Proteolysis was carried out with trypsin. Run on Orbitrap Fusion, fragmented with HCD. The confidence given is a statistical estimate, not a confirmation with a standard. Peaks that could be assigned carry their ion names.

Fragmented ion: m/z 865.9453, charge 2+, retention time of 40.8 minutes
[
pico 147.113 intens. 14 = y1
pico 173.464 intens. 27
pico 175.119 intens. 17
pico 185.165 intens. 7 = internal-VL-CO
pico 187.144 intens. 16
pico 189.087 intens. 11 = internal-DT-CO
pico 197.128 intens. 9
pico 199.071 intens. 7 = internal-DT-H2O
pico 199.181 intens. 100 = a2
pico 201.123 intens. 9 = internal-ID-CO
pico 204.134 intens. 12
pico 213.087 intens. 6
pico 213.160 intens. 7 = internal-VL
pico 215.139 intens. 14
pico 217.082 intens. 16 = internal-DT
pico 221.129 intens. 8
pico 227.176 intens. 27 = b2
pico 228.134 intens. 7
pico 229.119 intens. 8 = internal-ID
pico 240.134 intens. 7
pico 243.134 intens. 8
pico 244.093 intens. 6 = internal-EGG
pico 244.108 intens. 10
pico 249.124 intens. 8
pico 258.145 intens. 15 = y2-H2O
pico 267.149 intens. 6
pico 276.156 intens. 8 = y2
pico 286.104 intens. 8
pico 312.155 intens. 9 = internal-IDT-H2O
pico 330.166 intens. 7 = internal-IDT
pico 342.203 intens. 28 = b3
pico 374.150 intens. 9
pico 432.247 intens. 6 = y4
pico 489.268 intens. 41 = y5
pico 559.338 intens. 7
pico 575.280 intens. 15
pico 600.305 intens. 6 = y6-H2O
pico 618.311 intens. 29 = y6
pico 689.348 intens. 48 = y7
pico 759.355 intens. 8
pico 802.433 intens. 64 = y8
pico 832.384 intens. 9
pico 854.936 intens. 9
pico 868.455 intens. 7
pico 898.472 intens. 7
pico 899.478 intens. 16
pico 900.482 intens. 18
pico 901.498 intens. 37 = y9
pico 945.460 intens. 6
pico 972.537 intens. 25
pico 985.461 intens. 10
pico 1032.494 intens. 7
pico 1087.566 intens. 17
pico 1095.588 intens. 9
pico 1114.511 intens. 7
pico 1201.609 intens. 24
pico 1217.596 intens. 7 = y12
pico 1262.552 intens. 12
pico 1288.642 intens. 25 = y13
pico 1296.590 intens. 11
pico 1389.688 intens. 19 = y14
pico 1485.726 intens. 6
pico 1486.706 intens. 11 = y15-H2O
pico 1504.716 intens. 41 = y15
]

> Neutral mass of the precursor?
1729.876 Da [(m/z − 1.00728) × 2].

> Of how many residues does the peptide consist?
The peptide is 17 residues long.

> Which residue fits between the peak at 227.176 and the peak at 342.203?
Gap of 115.027 observed, consistent with residue mass 115.027 for aspartate (D).

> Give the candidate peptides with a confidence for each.
LIDTADNSVLAEGGVEK
How sure: 99%
Competing matches: none close